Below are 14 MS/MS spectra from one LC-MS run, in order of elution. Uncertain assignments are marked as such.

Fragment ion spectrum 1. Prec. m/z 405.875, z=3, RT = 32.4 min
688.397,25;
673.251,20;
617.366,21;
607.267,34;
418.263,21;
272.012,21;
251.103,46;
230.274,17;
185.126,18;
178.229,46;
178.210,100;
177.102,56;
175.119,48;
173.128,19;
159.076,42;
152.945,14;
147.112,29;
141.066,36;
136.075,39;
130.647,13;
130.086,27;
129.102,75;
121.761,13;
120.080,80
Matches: unassigned

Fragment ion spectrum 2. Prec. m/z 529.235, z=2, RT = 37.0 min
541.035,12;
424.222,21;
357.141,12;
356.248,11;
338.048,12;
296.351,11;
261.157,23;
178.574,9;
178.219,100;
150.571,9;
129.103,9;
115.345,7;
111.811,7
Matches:
* EKSC(+57.02)EYNK | low
Peak assignments: 261.157 is y2; 424.222 is y3; 129.103 is y1-H2O

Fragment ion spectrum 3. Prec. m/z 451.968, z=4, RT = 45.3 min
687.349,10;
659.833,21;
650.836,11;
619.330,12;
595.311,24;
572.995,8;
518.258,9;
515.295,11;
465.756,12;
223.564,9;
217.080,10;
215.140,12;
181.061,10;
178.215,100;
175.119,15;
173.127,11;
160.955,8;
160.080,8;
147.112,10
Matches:
* IEDEEC(+57.02)VRLDK(+114.04)ER | fairly high
Modified residues: carbamidomethylation on C6 and a diglycine remnant of ubiquitin on K11 | Calculated mass: 1803.8421 Da | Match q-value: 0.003 | From protein: Parafibromin (CDC73, Q6P1J9) | Residues whose order the peaks leave open: I1-E4, R8-E12
Peak assignments: 595.311 is y8²⁺; 659.833 is y9²⁺; 175.119 is y1; 465.756 is y6²⁺; 215.140 is a2; 515.295 is y7²⁺

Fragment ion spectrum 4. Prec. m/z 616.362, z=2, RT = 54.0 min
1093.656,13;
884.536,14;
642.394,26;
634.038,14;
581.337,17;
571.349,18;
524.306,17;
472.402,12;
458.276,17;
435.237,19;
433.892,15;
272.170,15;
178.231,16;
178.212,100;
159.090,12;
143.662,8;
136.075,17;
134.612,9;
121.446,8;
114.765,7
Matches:
* ALYK(+114.04)AISVPR | high
Modified residues: a diglycine remnant of ubiquitin on K4 | Calculated mass: 1230.7085 Da | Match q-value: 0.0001 | From protein: Desmoplakin (DSP, P15924) | Residues whose order the peaks leave open: A1-L2, S7-V8, P9-R10
Peak assignments: 642.394 is y6; 571.349 is y5; 524.306 is y8²⁺; 458.276 is y4; 136.075 is immonium Y; 272.170 is y2; 884.536 is y7

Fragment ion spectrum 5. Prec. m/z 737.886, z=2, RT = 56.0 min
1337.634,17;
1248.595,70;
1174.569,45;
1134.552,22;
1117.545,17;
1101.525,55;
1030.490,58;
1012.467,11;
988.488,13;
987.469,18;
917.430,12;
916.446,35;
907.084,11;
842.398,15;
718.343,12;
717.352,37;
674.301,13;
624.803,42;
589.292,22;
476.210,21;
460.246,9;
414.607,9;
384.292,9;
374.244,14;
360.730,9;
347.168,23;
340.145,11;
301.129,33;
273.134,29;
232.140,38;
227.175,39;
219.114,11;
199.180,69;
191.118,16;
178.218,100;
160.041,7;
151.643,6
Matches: no reliable match

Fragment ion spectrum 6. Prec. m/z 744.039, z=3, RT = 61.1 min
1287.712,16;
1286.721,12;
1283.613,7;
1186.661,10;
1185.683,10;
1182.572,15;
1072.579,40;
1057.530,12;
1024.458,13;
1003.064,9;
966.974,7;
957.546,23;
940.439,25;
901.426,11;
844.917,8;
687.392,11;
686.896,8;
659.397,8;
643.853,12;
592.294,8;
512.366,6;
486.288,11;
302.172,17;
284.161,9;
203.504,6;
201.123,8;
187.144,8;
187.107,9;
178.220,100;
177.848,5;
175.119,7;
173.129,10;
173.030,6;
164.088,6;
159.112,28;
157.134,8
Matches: no peptide assigned

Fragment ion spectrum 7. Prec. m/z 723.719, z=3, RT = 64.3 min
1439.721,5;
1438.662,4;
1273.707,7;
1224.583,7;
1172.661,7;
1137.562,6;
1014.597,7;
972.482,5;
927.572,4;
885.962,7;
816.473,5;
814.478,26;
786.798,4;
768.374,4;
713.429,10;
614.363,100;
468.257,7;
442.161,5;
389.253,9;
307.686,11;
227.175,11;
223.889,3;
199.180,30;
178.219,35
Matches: no reliable match

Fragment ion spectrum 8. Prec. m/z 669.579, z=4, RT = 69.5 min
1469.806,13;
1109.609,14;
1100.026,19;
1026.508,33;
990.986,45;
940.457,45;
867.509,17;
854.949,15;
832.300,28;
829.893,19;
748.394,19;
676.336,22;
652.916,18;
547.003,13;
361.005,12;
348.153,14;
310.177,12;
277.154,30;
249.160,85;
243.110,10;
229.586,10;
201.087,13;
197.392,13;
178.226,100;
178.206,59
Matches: none found

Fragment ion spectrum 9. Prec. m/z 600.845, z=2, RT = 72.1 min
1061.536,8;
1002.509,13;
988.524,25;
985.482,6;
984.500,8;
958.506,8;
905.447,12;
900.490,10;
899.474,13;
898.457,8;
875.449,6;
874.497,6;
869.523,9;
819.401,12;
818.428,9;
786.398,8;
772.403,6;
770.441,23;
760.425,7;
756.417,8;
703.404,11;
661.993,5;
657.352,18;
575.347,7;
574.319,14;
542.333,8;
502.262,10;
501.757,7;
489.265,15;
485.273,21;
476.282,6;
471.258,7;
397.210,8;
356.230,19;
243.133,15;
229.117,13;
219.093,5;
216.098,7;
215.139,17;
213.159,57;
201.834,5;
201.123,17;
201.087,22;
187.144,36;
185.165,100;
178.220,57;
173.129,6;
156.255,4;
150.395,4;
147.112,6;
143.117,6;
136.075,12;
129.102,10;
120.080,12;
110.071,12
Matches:
* LVLDSVK(+114.04)LEA | medium
Peak assignments: 185.165 is a2; 213.159 is b2; 988.524 is y8; 201.087 is y2-H2O; 485.273 is K(+114.04)LE internal; 574.319 is y4; 869.523 is b7; 542.333 is SVK(+114.04)L internal; 760.425 is y6; 875.449 is y7

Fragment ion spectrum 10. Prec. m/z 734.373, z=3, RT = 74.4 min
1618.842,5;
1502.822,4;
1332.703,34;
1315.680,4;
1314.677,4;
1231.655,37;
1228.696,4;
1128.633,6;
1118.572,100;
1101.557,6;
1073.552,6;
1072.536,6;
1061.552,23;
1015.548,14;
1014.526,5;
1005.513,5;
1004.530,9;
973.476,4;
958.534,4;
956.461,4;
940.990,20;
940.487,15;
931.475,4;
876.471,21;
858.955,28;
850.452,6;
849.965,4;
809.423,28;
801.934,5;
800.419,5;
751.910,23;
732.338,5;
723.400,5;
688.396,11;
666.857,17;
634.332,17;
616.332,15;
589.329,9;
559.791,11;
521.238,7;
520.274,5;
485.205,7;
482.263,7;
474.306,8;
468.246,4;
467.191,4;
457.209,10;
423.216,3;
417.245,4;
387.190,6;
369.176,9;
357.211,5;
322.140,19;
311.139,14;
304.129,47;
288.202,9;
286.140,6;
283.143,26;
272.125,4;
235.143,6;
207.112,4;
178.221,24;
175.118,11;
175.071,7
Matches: unidentified

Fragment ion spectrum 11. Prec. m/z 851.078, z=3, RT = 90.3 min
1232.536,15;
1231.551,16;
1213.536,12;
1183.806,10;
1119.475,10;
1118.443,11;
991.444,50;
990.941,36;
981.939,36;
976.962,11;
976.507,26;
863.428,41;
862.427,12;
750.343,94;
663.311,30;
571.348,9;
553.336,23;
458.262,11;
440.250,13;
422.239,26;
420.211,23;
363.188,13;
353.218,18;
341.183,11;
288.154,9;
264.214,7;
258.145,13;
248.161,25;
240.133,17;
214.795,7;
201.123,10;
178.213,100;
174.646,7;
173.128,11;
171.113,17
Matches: no peptide assigned

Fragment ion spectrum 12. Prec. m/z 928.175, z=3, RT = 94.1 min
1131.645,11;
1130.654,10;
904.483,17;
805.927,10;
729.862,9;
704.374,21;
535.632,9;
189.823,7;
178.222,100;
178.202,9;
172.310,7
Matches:
* K(+114.04)SLSLGPSAAEINQAALLSIPGFVER | low
Peak assignments: 704.374 is y6; 904.483 is y8; 1130.654 is y10

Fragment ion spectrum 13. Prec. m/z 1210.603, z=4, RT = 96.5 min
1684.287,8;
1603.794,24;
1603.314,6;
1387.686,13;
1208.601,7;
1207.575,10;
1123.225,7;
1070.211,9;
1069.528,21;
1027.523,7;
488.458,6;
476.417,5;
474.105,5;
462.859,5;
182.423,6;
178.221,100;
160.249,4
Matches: no peptide assigned

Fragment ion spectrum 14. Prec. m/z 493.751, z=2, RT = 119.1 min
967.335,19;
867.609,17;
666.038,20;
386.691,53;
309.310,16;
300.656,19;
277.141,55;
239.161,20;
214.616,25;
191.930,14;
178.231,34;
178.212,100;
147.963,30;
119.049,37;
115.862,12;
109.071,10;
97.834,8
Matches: unassigned

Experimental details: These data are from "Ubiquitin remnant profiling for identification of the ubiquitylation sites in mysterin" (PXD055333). Organism of origin: Homo sapiens. Sample details: strain: HEK293T; material: cells; genotype: mysterin RING finger and ATPase mutant (H4014N/K2426A/K2775A) overexpression; extract: K-ε-GG ubiquitin remnant peptide enrichment. The peptides come from proteins digested with trypsin. Instrument: Orbitrap Fusion Lumos; fragmentation: HCD.